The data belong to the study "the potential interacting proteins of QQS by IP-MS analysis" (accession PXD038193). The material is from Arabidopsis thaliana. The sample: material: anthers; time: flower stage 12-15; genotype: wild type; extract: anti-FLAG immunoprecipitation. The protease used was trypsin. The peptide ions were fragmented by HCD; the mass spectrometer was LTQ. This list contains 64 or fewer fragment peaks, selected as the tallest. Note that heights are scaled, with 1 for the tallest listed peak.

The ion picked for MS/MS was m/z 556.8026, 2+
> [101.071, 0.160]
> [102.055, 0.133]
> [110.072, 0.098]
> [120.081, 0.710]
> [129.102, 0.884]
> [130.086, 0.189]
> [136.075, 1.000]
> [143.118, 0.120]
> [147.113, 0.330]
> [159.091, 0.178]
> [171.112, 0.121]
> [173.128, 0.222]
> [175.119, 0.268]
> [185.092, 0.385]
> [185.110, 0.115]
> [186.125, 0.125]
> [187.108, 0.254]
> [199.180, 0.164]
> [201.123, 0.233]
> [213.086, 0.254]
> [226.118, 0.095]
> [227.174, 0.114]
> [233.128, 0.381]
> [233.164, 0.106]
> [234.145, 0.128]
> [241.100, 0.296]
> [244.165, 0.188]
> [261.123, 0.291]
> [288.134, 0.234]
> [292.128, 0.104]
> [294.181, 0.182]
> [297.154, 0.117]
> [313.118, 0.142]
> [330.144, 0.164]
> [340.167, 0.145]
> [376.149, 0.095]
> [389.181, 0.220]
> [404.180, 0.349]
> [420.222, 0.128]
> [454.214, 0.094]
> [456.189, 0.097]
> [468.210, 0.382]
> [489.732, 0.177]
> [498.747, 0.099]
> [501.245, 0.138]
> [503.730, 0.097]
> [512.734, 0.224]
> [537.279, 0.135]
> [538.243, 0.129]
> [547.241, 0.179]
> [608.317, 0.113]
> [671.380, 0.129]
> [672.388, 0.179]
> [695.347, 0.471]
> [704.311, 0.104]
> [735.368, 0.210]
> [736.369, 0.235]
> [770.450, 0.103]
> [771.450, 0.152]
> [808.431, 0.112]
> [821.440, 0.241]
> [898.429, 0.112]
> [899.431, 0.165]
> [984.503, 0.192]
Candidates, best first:
- KYGLIDEFK (0.99)
Chemical formula: C53H81N11O15 | Monoisotopic mass: 1111.5914 Da | Intensity explained: 28% | Cleavages seen: 4 of 8 | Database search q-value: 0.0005 | Stretches of unproven order: G3-E7
Annotated peaks:
102.055: immonium E
120.081: immonium F
129.102: y1-H2O
130.086: y1-NH3
136.075: immonium Y
147.113: y1
294.181: y2
821.440: y7
984.503: y8
Likely also present: DPYSIDWSK/2 at m/z 555.76, with b2 213.086, y2 234.145, b3 376.149, y3 420.222, y6 735.368, y7 898.429